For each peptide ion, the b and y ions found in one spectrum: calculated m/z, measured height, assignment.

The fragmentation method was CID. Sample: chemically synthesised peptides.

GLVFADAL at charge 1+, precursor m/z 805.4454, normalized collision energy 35
270.181 2.0 (b3)
389.203 3.0 (y4)
417.250 4.0 (b4)
488.287 15.0 (b5)
536.271 17.0 (y5)
603.314 21.0 (b6)
635.340 5.0 (y6)
674.351 100.0 (b7)

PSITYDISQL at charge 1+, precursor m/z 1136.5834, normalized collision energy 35
347.193 1.0 (y3)
399.224 6.0 (b4)
460.277 2.0 (y4)
562.287 23.0 (b5)
575.304 3.0 (y5)
677.314 66.0 (b6)
738.367 10.0 (y6)
790.398 42.0 (b7)
839.415 12.0 (y7)
877.430 31.0 (b8)
952.499 12.0 (y8)
1005.489 100.0 (b9)
1039.531 4.0 (y9)

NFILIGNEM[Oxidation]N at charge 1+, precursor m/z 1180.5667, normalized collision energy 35
375.203 10.0 (b3)
409.139 4.0 (y3)
488.287 27.0 (b4)
523.182 8.0 (y4)
580.203 58.0 (y5)
601.371 34.0 (b5)
658.392 10.0 (b6)
693.287 78.0 (y6)
772.435 16.0 (b7)
806.371 100.0 (y7)
901.478 64.0 (b8)
919.455 33.0 (y8)
1048.513 60.0 (b9)
1066.524 12.0 (y9)